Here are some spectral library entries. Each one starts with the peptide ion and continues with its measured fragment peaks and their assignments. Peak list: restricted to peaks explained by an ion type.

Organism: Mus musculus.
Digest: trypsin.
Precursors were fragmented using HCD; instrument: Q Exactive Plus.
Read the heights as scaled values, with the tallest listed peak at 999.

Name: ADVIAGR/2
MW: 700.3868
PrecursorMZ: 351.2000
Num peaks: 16
72.082 999 V immonium
86.097 707 L/I immonium
112.088 46 R-NH3 immonium
158.093 94 y1-NH3
159.077 188 a2
175.119 267 y1
185.165 167 int. VI-CO
187.072 205 b2
213.160 54 int. VI
215.114 65 y2-NH3
232.141 113 y2
258.145 63 a3
303.178 641 y3
416.263 715 y4
515.331 294 y5
630.358 82 y6
Estimated probability: 0.99

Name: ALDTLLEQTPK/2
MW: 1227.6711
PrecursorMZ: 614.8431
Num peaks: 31
86.097 999 L/I immonium
101.071 81 Q immonium
129.102 258 y1-H2O
130.086 88 y1-NH3
147.113 168 y1
157.133 884 a2
185.128 401 b2
187.144 86 int. TL-CO
201.123 84 int. LD-CO
215.138 87 int. TL
217.081 126 int. DT
226.154 82 y2-H2O
229.118 69 int. LD
244.165 489 y2
258.108 74 int. EQ
300.155 157 b3
312.155 151 int. LDT-H2O
330.165 137 int. LDT
345.213 147 y3
383.192 128 b4-H2O
401.202 169 b4
473.273 100 y4
496.276 62 b5-H2O
514.286 56 b5
584.304 73 y5-H2O
602.313 261 y5
715.397 536 y6
828.481 172 y7
929.529 183 y8
1026.545 103 y9-H2O
1044.555 304 y9
Estimated probability: 0.99